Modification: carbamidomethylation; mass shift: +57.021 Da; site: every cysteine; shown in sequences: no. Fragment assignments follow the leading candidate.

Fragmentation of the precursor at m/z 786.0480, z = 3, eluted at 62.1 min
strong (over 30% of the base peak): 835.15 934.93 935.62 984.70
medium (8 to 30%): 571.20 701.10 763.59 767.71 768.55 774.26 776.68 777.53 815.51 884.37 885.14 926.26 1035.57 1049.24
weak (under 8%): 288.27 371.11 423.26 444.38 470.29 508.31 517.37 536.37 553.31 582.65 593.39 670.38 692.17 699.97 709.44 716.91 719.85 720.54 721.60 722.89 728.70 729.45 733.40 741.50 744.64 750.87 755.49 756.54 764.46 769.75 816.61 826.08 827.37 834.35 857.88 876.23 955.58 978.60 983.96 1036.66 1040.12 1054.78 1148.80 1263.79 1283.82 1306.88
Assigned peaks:
371.11	b4-H2O
571.20	b6-H2O
670.38	b7-H2O
720.54	y12(2+)
768.55	y13-H2O(2+)
835.15	y14(2+)
884.37	y15(2+)
926.26	y16-H2O(2+)
934.93	y16(2+)
984.70	y17(2+)
1049.24	y18(2+)
Leading candidate: DGSEVTVDNPAQMPDR(+10)DK(+8)IDK(+8)
Match confidence: good
PTMs: a heavy SILAC label on R16, a heavy SILAC label on K18 and a heavy SILAC label on K21; Monoisotopic mass: 2355.1223 Da; Precursor error: -0.0 ppm; Share of listed intensity explained: 47%; Cleavages seen: 6 of 20; Source protein: Elongation factor 4 (lepA, A6QHC7); Protein positions: 387-407; Neutral mass: 2355.122 Da

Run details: The sample analysed here came from Staphylococcus aureus subsp. aureus str. Newman. Digest: trypsin. The spectra were recorded with CID fragmentation. Fragment masses are of low resolution, good to about 0.5 m/z.